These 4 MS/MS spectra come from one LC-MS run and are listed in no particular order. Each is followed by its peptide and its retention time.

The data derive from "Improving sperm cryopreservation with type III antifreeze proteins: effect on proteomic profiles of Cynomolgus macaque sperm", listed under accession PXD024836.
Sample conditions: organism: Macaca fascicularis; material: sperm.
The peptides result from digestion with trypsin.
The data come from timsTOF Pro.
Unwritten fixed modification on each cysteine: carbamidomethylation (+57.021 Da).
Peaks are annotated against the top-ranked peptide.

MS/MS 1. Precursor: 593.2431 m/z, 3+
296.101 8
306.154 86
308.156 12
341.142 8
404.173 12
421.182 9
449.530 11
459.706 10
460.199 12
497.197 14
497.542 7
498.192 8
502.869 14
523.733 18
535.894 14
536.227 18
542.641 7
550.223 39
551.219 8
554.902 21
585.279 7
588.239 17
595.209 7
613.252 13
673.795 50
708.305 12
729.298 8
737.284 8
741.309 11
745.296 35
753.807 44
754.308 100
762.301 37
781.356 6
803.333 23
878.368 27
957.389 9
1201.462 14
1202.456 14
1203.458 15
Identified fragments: 306.15 [y2] | 421.18 [y3] | 550.22 [y4] | 762.30 [y6] | 459.71 [y7++] | 523.73 [y8++] | 673.80 [y10++] | 753.81 [y11++] | 803.33 [y12++] | 535.89 [y12+++] | 554.90 [y13+++] | 595.21 [b5] | 745.30 [y11-NH3++] | 585.28 [int(YHQR)] | 536.23 [y12+++ M+1]
Candidate peptides:
- DGVCYHQRPDEN[Deamidated]MR - secure
RT: 7.3 min

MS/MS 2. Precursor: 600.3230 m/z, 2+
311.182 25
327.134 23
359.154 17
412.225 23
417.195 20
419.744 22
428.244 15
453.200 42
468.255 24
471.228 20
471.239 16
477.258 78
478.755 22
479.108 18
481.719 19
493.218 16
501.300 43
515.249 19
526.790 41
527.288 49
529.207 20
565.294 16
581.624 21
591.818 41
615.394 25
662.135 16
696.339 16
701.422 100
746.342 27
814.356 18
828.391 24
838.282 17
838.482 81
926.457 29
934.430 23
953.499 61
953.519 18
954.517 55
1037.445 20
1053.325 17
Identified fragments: 701.42 [y6] | 838.48 [y7] | 419.74 [y7++] | 953.50 [y8] | 477.26 [y8++] | 526.79 [y9++] | 926.46 [b8] | 468.26 [y8-H2O++] | 428.24 [int(SLQV)] | 527.29 [y9++ M+1]
Candidate peptides:
- FVDHSLQVVR - secure
RT: 16.5 min

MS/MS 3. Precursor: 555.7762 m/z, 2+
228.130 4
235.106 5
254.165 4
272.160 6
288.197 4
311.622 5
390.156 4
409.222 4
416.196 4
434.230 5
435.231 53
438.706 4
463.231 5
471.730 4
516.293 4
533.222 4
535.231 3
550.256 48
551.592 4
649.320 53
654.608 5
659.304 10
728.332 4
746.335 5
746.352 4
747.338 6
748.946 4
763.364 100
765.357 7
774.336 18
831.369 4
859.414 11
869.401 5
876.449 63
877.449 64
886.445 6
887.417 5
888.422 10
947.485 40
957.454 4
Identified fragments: 435.23 [y3] | 550.26 [y4] | 649.32 [y5] | 763.36 [y6] | 876.45 [y7] | 947.49 [y8] | 235.11 [b2] | 746.34 [y6-NH3] | 228.13 [int(LN)] | 877.45 [y7 M+1]
Candidate peptides:
- YALNVDYPR - secure
RT: 29.6 min

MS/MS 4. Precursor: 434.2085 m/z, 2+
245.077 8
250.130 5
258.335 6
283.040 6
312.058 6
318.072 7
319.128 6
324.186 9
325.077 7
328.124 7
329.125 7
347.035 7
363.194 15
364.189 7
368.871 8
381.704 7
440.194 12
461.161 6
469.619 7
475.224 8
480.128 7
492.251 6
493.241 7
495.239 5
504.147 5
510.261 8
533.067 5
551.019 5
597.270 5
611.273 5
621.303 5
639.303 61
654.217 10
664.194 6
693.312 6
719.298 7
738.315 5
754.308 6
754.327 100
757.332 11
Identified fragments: 363.19 [y3] | 510.26 [y4] | 639.30 [y5] | 754.33 [y6] | 492.25 [y4-H2O]
Candidate peptides:
- IDEFSTR - secure
RT: 9.5 min